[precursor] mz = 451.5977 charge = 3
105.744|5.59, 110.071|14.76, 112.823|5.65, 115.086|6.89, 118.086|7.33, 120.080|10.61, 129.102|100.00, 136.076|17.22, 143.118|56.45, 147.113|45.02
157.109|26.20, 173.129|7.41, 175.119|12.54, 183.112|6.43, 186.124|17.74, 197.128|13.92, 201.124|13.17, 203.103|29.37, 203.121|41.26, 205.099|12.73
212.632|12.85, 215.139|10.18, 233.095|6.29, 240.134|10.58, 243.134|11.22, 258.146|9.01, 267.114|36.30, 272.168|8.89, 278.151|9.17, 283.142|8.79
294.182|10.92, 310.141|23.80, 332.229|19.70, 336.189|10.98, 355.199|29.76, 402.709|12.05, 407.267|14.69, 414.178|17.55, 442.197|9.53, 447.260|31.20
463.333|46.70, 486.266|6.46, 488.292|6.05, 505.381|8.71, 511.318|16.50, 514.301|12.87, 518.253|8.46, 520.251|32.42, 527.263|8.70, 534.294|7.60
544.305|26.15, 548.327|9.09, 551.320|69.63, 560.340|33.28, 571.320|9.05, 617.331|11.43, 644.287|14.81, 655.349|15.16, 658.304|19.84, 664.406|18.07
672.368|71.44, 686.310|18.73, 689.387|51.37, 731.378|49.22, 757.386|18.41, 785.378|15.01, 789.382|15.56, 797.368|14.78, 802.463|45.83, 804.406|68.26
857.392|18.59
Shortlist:
* KEPPVLELDGKK (prob. 0.99)
Elemental formula: C61H105N15O19 | Calculated mass: 1351.7711 Da | Precursor error: +0.1 ppm | Bonds covered: 8 of 11 | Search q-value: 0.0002 | Observed mass: 1351.771 Da | Stretches of unproven order: K1-E2, P4-V5, G10-K11
Matched peaks:
m/z 147.113: y1
m/z 332.229: y3
m/z 447.260: y4
m/z 560.340: y5
m/z 689.387: y6
m/z 802.463: y7
m/z 548.327: y10^2
m/z 258.146: b2
m/z 355.199: b3
m/z 551.320: b5
m/z 664.406: b6
m/z 129.102: y1-H2O
m/z 672.368: y6-NH3
m/z 336.189: y6-H2O^2
m/z 240.134: b2-H2O
m/z 534.294: b5-NH3
m/z 294.182: int(PPV)
m/z 407.267: int(PPVL)

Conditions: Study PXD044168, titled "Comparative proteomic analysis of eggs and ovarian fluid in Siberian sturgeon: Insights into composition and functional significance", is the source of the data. The sample was obtained from Acipenser baerii. The proteins underwent trypsin digestion. Spectra from Orbitrap Exploris 480.